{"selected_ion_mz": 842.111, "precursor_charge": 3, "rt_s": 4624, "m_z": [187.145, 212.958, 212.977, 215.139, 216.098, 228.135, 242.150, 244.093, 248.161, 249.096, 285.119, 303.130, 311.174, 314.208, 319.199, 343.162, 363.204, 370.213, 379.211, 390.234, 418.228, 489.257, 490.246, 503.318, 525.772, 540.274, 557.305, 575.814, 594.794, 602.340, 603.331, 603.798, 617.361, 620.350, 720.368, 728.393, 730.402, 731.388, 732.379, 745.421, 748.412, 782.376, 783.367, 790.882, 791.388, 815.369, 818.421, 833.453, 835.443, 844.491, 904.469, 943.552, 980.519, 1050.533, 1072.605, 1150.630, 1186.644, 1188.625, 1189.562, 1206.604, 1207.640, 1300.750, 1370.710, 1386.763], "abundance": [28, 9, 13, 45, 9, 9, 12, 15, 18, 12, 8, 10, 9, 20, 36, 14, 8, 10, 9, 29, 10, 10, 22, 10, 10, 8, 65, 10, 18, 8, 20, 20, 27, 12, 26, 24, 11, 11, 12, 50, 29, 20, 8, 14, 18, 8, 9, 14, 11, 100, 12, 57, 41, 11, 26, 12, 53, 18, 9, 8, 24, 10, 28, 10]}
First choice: QHLQIQSSQSSLNEVVQNLAATK as its M+1 isotope (probable)
Theoretical neutral mass: 2522.3089 Da
Matched intensity: 63%
Precursor neutral mass: 2523.311 Da (M+1 peak)
Residues whose order the peaks leave open: Q1-L3, Q4-I5, S8-Q9, S11-L12, T22-K23
Matched peaks:
- y8+, 844.491
- y9+, 943.552
- y11+, 1186.644
- y7+, 745.421
- y3+, 319.199
- b6+, 748.412
- y4+, 390.234
- y6+, 617.361
- y10+, 1072.605
- y7-NH3+, 728.393
- b4-NH3+, 490.246
- b11-H2O++, 603.798
- b5-NH3+, 603.331
- b14-NH3++, 782.376
- y2+, 248.161
- b14++ isotope, 791.388
- int(NE), 244.093
- int(NEV), 343.162
- b14++, 790.882
- b2-NH3+, 249.096
- b8-H2O+, 904.469
- b5+, 620.350
- int(LQ), 242.150
- b7+, 835.443
- b9+, 1050.533
- b6-NH3+, 731.388
- b6-H2O+, 730.402
- y5+, 503.318
- b9++, 525.772
- b7++, 418.228
- b4-H2O+, 489.257
- y13+, 1386.763
- int(QSS), 303.130
- b7-NH3+, 818.421
- int(LN), 228.135
- int(QS), 216.098
- b3+, 379.211
- int(QSS-H2O), 285.119
- b5-H2O+, 602.340

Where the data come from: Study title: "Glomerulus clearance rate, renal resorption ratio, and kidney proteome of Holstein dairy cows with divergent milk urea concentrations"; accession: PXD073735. Sample: Bos taurus. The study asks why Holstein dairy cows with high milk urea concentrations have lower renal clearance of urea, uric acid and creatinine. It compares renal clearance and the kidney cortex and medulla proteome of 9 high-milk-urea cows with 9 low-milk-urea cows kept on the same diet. Experimental condition: strain: German Holstein; material: kidney cortex and medulla; medium: total mixed ration, 15% crude protein. The enzyme used for digestion was trypsin. The instrument was Q Exactive HF.